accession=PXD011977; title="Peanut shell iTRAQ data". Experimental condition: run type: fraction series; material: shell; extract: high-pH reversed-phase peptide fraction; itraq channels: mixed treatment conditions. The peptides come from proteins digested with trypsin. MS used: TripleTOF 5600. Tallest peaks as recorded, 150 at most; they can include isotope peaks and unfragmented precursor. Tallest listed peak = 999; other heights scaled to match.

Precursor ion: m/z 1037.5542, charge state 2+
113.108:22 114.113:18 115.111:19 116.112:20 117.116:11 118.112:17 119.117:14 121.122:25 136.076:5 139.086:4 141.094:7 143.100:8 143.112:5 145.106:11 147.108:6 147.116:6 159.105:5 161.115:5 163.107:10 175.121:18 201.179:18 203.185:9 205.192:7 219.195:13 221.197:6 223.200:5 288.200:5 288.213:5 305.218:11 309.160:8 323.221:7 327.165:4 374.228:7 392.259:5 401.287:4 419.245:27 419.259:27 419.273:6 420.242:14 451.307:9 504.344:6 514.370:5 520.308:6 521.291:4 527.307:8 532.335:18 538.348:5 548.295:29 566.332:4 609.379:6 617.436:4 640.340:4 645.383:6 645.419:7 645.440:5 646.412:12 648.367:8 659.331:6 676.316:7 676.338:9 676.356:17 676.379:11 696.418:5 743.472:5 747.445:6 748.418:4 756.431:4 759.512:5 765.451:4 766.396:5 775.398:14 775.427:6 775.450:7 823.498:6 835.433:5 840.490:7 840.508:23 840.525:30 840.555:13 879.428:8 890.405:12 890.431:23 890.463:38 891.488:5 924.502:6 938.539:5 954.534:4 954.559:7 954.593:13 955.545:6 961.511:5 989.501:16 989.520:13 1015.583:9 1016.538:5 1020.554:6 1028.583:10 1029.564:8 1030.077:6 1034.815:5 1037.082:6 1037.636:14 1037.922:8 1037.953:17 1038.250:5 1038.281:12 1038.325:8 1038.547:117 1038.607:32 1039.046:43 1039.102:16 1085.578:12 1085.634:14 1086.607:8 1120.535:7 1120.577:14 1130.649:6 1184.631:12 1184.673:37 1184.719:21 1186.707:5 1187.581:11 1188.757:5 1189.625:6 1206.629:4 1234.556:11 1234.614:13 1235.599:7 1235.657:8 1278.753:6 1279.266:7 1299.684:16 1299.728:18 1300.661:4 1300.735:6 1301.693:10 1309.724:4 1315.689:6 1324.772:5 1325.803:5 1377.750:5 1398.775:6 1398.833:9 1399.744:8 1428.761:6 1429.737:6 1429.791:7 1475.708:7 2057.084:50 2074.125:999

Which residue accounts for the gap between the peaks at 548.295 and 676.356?
With a residue mass of 128.059, glutamine (Q) matches the gap of 128.061.

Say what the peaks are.
  175.121 y1
  288.200 y2
  401.287 y3
  514.370 y4
  743.472 y7
  840.525 y8
  954.593 y9
  1085.634 y10
  1184.673 y11
  1299.728 y12
  1398.775 y13
  419.259 b1
  548.295 b2
  676.356 b3
  775.427 b4
  890.463 b5
  989.520 b6
  1120.577 b7
  1234.614 b8
  823.498 y8-NH3
  659.331 b3-NH3
  520.308 a2
  648.367 a3
  1028.583 precursor-H2O 2+
  305.218 intact tag
  113.108 reporter ion
  114.113 reporter ion
  115.111 reporter ion
  116.112 reporter ion
  117.116 reporter ion
  118.112 reporter ion
  119.117 reporter ion
  121.122 reporter ion
  1300.735 y12 13C

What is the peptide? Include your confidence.
(+304.21)-NEQVDVMNPGATLILR 99%